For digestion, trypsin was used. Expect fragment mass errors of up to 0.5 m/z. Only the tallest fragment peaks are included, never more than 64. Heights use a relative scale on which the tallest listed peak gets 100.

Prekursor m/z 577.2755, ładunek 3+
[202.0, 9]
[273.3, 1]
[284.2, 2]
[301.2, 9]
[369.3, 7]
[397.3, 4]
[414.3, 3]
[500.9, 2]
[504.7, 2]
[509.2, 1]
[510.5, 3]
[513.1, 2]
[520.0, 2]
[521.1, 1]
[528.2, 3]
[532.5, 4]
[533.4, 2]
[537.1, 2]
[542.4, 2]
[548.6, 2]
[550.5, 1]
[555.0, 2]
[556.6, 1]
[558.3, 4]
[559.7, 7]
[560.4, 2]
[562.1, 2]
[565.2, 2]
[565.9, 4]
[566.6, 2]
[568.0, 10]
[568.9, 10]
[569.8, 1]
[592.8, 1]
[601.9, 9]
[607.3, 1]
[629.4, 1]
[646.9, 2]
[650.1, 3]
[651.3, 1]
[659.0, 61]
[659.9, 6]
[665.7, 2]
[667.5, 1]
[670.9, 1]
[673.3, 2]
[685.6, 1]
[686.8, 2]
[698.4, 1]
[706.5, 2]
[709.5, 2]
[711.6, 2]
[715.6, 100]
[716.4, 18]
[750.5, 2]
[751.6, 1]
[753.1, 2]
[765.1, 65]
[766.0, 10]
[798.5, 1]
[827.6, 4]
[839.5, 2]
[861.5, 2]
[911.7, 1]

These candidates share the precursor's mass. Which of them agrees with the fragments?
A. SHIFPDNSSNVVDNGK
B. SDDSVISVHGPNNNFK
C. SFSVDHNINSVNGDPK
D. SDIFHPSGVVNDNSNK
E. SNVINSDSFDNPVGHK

E
Count of matched b and y ions: 4 for A, 1 for B, 3 for C, 2 for D and 14 for E.

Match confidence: 99%
Fragment assignments: y5 (537.1) | y10 2+ (558.3) | y11 2+ (601.9) | y12 2+ (659.0) | y13 2+ (715.6) | y14 2+ (765.1) | b2 (202.0) | b3 (301.2) | b4 (414.3) | b5 (528.2)